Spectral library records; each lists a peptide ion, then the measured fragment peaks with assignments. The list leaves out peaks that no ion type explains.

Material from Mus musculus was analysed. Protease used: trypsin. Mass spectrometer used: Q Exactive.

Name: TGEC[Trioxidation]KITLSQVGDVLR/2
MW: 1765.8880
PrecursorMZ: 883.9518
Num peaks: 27
159.077 3 b2
175.119 16 y1
215.138 2 int(IT)
280.095 3 int(C[Trioxidation]K)
288.119 26 b3
288.203 12 y2
387.271 20 y3
502.300 3 y4
559.320 23 y5
567.208 50 b5
652.300 4 a6
658.387 21 y6
662.280 12 b6-H2O
664.898 9 y12²⁺
665.401 9 y12²⁺ M+1
680.292 22 b6
763.329 16 b7-H2O
781.338 11 b7
786.448 16 y7
873.479 100 y8
876.413 12 b8-H2O
894.422 5 b8
986.563 43 y9
1070.579 4 y10-NH3
1087.612 91 y10
1182.691 4 y11-H2O
1200.695 43 y11
Estimated probability: 0.90